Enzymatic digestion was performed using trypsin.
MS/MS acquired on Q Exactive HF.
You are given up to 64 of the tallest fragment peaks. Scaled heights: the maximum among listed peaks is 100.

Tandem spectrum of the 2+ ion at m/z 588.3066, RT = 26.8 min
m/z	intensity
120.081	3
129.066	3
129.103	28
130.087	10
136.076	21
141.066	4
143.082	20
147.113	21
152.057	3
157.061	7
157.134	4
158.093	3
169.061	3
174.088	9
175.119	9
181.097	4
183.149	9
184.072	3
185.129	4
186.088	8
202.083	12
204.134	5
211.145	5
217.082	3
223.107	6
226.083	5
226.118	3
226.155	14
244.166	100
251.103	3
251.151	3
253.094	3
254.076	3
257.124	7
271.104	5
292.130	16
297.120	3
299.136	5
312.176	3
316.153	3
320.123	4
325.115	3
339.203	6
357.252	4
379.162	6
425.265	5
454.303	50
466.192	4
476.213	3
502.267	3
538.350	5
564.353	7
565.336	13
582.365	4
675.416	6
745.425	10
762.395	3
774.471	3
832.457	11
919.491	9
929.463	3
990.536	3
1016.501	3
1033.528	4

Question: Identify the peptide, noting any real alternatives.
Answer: AANSSYQPLPK (confident)

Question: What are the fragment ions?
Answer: 147.113 [y1], 244.166 [y2], 357.252 [y3], 454.303 [y4], 582.365 [y5], 745.425 [y6], 832.457 [y7], 919.491 [y8], 1033.528 [y9], 143.082 [b2], 257.124 [b3], 129.103 [y1-H2O], 130.087 [y1-NH3], 226.155 [y2-H2O], 565.336 [y5-NH3], 1016.501 [y9-NH3], 158.093 [int AN-CO], 174.088 [int NS-CO], 183.149 [int PL-CO], 184.072 [int NS-H2O], 186.088 [int AN], 202.083 [int NS], 211.145 [int PL], 223.107 [int SY-CO], 226.118 [int QP], 251.103 [int SY], 292.130 [int YQ], 339.203 [int QPL], 379.162 [int SYQ], 466.192 [int SSYQ], 476.213 [int SYQP], 502.267 [int YQPL], 136.076 [imm. Y]

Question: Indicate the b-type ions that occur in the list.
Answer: b2 and b3.